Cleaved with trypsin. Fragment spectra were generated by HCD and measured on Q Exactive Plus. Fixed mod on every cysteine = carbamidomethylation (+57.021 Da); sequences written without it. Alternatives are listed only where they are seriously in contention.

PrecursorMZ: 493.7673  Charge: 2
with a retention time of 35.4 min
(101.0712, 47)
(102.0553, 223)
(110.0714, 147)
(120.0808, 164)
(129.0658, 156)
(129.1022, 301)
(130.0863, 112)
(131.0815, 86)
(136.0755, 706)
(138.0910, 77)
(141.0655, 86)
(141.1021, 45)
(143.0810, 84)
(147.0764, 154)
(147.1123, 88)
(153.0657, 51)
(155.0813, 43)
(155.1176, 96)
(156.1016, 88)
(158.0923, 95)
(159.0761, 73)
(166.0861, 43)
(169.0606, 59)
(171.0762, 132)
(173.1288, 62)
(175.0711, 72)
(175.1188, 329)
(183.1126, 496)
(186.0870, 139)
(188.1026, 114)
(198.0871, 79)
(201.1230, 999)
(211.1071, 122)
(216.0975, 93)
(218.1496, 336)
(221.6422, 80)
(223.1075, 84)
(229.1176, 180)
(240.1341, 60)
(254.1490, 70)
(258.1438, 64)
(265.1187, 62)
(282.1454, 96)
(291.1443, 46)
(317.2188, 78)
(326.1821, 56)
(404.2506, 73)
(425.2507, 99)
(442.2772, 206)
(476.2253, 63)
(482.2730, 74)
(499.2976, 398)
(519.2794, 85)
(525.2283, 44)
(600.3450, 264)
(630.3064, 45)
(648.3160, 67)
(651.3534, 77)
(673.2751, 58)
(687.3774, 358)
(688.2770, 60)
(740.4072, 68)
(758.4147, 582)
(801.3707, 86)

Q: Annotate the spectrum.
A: 175.1188 -> y1 +R, 442.2772 -> y4 +PGI, 499.2976 -> y5 +G, 600.3450 -> y6 +T, 687.3774 -> y7 +S, 758.4147 -> y8 +A, 229.1176 -> b2 +EV, 158.0923 -> y1-17, 425.2507 -> y4-17, 482.2730 -> y5-17, 740.4072 -> y8-18, 211.1071 -> b2-18, 282.1454 -> b3-18, 102.0553 -> a1, 201.1230 -> a2, 131.0815 -> internal AS-28, 141.0655 -> internal AS-18, 155.0813 -> internal GP, 159.0761 -> internal AS, 240.1341 -> internal VAS-18, 258.1438 -> internal VAS

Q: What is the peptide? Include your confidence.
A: EVASTGPGIR
Posterior probability: 0.99

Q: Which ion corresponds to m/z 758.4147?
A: You are looking at y8 at m/z 758.4147, which corresponds to the last 8 residues (ASTGPGIR), charge 1+.

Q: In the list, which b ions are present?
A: b2.

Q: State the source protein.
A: Glycolate oxidase 1 (GLO1, Q9LRR9), residues 115 to 124 (other genes whose proteins hold it: 11).

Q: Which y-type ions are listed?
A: y1, y4, y5, y6, y7 and y8.